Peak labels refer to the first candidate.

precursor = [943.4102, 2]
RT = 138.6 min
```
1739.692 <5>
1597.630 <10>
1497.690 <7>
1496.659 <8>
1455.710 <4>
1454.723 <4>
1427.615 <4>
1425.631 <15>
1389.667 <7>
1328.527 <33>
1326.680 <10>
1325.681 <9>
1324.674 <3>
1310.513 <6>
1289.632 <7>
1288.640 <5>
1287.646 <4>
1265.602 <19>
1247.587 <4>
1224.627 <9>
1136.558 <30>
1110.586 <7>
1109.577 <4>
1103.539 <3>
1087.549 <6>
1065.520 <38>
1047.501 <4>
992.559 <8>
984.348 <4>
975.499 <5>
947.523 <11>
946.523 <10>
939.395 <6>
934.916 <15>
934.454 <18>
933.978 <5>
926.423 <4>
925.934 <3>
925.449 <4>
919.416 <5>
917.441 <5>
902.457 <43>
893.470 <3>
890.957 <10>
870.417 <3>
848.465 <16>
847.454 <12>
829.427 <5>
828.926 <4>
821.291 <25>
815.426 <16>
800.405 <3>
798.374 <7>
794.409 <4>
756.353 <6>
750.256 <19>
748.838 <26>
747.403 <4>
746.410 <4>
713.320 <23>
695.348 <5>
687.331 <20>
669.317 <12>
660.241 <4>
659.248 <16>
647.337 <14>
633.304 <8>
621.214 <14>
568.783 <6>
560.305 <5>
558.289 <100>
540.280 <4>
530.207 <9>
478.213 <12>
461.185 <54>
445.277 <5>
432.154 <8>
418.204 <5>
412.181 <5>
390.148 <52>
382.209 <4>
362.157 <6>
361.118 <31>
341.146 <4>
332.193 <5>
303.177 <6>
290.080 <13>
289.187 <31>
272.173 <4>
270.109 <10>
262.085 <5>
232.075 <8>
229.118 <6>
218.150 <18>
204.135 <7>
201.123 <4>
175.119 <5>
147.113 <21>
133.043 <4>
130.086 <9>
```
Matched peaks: 558.289 [y6], 461.185 [b4], 390.148 [b3], 902.457 [y9], 1065.520 [y10], 1328.527 [b11], 361.118 [int(AC(cam)E)], 289.187 [y3], 1136.558 [y11], 748.838 [y14++], 821.291 [b7], 713.320 [y13++], 147.113 [y1], 687.331 [y7], 750.256 [b6], 1265.602 [y12], 218.150 [y2], 815.426 [y8], 1425.631 [y13], 621.214 [b5], 290.080 [int(C(cam)E)], 669.317 [y7-H2O], 478.213 [int(FVAC(cam))], 1597.630 [b14], 270.109 [int(PGD)], 130.086 [y1-NH3], 432.154 [int(AC(cam)EA)], 633.304 [y12++], 232.075 [int(AC(cam))], 1496.659 [y14], 798.374 [y15++], 362.157 [a3], 568.783 [y11++], 1310.513 [b11-H2O], 262.085 [int(C(cam)E-CO)], 412.181 [int(PGDAA)], 1739.692 [b16], 1247.587 [y12-H2O], 341.146 [int(PGDA)], 540.280 [y6-H2O], 133.043 [Imm-C(cam)], 1047.501 [y10-H2O], 201.123 [y2-NH3]
Shortlist: {"C(pyrocam)FVAC(cam)EAYSKEPGDAAK": "more likely than not, 75%", "something else": "less likely, 25%"}

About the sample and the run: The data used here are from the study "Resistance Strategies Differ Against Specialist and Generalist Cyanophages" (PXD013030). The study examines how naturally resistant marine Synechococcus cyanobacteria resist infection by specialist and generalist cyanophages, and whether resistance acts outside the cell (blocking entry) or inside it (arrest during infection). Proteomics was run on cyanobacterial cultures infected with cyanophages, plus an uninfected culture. Sample conditions: organism: Synechococcus; treatment: cyanophage infection. Digested with trypsin. Mass spectrometer: Q Exactive. Fragmentation method: HCD.